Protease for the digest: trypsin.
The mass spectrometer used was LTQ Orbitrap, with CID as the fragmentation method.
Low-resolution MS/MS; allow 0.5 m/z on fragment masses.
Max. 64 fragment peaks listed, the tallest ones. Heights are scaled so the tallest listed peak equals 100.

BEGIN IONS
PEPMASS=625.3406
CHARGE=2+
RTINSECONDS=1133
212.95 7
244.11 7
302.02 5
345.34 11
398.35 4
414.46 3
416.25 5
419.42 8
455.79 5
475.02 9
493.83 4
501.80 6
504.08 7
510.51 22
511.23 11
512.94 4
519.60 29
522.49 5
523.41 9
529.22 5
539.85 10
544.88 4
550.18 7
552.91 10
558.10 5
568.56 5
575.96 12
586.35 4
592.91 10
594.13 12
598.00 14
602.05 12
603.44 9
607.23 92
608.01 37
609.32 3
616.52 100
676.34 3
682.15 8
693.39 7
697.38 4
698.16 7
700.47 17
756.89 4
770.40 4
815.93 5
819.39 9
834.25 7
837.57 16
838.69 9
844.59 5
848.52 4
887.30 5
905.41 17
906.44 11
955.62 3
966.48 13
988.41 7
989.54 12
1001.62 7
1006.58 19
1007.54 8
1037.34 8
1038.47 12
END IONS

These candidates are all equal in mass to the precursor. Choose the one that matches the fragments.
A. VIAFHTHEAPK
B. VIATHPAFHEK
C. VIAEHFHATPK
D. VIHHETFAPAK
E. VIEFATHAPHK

Choice C, VIAEHFHATPK. Matched b and y ions stand at 11 for A, 9 for B, 18 for C, 5 for D and 6 for E.

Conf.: near certain, 99%
Peak identities: y(2) 244.11, y(3) 345.34, y(4)-18 398.35, y(4) 416.25, y(7)^2 419.42, y(8)-18^2 475.02, y(9)-18^2 510.51, y(9)^2 519.60, b(5) 550.18, y(10)^2 575.96, precursor-18^2 616.52, b(6) 697.38, y(6) 700.47, y(7) 837.57, y(7) isotope 838.69, b(8) 905.41, b(8) isotope 906.44, y(8) 966.48, b(9) 1006.58, b(9) isotope 1007.54